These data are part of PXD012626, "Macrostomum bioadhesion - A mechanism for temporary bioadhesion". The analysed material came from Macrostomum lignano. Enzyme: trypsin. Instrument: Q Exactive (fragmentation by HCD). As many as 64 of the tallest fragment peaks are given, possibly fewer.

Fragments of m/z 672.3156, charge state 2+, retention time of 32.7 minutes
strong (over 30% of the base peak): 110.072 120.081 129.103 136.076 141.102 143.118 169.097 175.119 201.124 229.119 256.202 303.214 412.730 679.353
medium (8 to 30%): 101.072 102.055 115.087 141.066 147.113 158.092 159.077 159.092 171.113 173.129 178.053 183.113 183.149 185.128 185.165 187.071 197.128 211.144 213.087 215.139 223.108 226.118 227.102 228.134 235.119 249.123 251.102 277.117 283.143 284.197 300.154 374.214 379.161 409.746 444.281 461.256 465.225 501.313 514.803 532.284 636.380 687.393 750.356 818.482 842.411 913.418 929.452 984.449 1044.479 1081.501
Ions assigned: 303.214 is y2; 136.076 is Imm-Y; 175.119 is y1; 120.081 is Imm-F; 679.353 is y5; 187.071 is b2; 159.077 is a2; 929.452 is y7; 1044.479 is y8; 158.092 is y1-NH3; 842.411 is y6; 300.154 is b3; 465.225 is y7++; 532.284 is y4
ID: ADLDSYFNDKR - 0.99
Modifications: none; Formula: C58H86N16O21; Mass error: +1.0 ppm; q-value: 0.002